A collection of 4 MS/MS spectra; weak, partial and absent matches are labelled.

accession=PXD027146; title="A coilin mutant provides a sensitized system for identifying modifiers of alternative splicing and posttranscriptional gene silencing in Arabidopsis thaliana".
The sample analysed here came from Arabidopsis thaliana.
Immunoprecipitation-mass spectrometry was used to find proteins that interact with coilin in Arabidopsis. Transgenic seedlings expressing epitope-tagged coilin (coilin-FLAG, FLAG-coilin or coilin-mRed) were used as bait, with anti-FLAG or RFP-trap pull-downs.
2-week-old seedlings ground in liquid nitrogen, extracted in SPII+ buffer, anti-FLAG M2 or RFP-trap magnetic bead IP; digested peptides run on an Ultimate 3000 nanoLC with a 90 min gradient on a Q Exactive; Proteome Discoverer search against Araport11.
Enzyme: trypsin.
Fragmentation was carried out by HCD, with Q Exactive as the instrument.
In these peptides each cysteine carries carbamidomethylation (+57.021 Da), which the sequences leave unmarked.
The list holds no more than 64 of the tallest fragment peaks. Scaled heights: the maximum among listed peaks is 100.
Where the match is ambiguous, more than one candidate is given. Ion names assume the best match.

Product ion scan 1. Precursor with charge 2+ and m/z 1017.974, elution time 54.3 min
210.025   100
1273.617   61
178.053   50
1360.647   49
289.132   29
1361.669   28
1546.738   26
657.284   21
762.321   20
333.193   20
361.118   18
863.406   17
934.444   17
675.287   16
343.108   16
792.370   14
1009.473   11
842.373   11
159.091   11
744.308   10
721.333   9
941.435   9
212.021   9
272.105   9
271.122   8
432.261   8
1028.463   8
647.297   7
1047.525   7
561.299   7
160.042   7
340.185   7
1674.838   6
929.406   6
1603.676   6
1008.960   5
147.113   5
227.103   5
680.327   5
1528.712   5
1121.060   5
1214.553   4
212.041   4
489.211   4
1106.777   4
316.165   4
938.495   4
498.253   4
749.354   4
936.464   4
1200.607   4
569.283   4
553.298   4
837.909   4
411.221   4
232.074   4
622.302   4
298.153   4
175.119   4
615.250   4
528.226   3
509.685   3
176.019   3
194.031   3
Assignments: {"y1": 147.113, "y2": 333.193, "y3": 432.261, "y4": 561.299, "y5": 721.333, "y6": 792.370, "y7": 863.406, "y8": 934.444, "y9": 1047.525, "y11": 1273.617, "y12": 1360.647, "y13": 1546.738, "y14": 1674.838, "y14^2": 837.909, "b3": 361.118, "b4": 489.211, "b5": 675.287, "b6": 762.321, "b11^2": 622.302, "b14": 1603.676, "y2-NH3": 316.165, "y13-H2O": 1528.712, "b3-H2O": 343.108, "b5-H2O": 657.284, "b6-H2O": 744.308, "a5": 647.297, "prec-H2O^2": 1008.960, "prec-NH3^2": 1009.473, "internal-PE": 227.103, "internal-AC": 232.074, "internal-CK": 289.132, "internal-PEL": 340.185, "internal-PELA": 411.221, "internal-PELAAA": 553.298, "W immonium": 159.091}
Assignment: EACKWSPELAAACEVWK (99%)
Modifications: only the fixed ones
Elemental formula: C90H135N23O27S2
Monoisotopic mass: 2033.9339 Da
Observed mass: 2033.933 Da

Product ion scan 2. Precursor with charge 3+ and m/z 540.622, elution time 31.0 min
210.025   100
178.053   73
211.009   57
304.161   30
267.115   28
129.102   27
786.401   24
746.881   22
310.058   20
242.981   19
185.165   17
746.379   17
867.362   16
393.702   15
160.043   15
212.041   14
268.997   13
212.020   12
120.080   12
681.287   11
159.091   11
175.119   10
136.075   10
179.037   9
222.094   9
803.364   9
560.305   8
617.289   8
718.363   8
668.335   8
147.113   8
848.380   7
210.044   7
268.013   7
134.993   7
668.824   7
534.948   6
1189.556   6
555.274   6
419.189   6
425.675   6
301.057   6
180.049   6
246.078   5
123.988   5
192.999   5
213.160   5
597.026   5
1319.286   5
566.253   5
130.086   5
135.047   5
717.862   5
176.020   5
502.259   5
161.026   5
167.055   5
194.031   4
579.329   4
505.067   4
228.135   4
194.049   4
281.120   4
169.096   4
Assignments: {"y1": 175.119, "y2": 304.161, "y3": 419.189, "y11^2": 668.335, "y13^2": 746.379, "b2-NH3": 169.096, "prec-NH3^3": 534.948, "F immonium": 120.080, "y13^2 M+1": 746.881}
Assignment: KGVAINFVTRDDER (90%)
Modifications: none
Elemental formula: C69H114N22O23
Monoisotopic mass: 1618.8427 Da
Observed mass: 1618.844 Da

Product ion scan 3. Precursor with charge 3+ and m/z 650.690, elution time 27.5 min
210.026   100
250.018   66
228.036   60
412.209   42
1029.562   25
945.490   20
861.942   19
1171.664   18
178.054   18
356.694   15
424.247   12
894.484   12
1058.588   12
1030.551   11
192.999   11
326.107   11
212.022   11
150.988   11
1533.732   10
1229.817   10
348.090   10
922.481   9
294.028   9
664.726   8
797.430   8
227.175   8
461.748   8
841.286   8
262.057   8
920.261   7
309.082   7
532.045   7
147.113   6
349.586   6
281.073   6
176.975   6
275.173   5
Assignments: {"y1": 147.113, "y8": 945.490, "y9": 1058.588, "y10": 1171.664, "y14^2": 797.430, "y15^2": 861.942}
Assignment: VKEGDHIIIGQCRPLSK (55%); VKEGDHLIIGQCRPLSK (35%)
Observed mass: 1949.048 Da

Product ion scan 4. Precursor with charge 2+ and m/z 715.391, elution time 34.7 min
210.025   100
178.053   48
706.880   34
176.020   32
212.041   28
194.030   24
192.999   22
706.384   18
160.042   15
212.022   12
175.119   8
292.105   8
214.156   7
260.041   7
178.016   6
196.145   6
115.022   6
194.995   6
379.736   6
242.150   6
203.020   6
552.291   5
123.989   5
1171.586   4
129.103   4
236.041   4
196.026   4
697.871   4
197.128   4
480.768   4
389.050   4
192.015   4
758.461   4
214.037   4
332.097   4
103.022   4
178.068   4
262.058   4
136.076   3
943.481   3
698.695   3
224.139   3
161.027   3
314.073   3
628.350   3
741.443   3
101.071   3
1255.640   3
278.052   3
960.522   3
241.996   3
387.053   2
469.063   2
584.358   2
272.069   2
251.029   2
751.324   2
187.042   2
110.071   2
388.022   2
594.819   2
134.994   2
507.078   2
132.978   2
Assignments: {"y1": 175.119, "y6": 758.461, "y6^2": 379.736, "y8": 960.522, "y8^2": 480.768, "y10^2": 594.819, "b2": 242.150, "y5-NH3": 628.350, "y6-NH3": 741.443, "y8-NH3": 943.481, "b2-H2O": 224.139, "a1": 101.071, "a2": 214.156, "prec-H2O^2": 706.384, "prec-NH3^2": 706.880}
Assignment: QLVESDINSLRR (40%); none of these (60%)
Observed mass: 1428.767 Da